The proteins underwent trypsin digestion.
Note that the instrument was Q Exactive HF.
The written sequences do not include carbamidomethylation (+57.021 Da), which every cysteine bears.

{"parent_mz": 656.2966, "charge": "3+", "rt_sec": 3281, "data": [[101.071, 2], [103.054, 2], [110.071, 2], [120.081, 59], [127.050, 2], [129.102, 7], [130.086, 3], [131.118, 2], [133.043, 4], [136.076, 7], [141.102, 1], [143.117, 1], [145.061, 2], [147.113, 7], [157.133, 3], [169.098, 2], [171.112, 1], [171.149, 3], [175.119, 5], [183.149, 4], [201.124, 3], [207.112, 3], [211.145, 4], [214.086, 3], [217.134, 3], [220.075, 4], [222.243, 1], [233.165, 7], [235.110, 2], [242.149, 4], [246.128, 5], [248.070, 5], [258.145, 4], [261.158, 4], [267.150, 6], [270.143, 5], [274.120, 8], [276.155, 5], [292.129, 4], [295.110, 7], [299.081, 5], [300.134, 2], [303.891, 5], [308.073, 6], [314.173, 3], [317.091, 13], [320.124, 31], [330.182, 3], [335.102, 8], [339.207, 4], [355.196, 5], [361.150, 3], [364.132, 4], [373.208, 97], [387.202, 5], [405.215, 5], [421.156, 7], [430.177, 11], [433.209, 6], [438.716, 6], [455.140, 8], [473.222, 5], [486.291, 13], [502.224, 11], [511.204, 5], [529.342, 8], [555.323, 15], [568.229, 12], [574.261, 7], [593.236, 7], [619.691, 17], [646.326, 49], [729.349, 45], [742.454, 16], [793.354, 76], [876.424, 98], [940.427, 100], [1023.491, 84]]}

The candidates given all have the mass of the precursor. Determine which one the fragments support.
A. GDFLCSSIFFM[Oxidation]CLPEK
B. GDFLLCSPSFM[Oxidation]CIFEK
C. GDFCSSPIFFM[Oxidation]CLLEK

A, namely GDFLCSSIFFM[Oxidation]CLPEK. Looking at matched b and y ions, we get 10 for A, 5 for B and 3 for C.

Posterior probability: 99%
Peak identities: y1 at 147.113; y2 at 276.155; y3 at 373.208; y4 at 486.291; y5 at 646.326; y6 at 793.354; y7 at 940.427; b3 at 320.124; b4 at 433.209; b5 at 593.236; y1-18 at 129.102; y1-17 at 130.086; y2-18 at 258.145; y3-18 at 355.196; y7-64 at 876.424; y8-64 at 1023.491; a2 at 145.061; a3 at 292.129; a4 at 405.215; int. LP-28 at 183.149; int. SI at 201.124; int. LP at 211.145; int. CS-28 at 220.075; int. FL-28 at 233.165; int. LC-28 at 246.128; int. CS at 248.070; int. FL at 261.158; int. LC at 274.120; int. FM[Oxidation] at 295.110; int. M[Oxidation]C at 308.073; int. CSS-18 at 317.091; int. CSS at 335.102; int. M[Oxidation]CL at 421.156; int. FM[Oxidation]C at 455.140; int. FM[Oxidation]CL at 568.229; imm(F) at 120.081; imm(C(cam)) at 133.043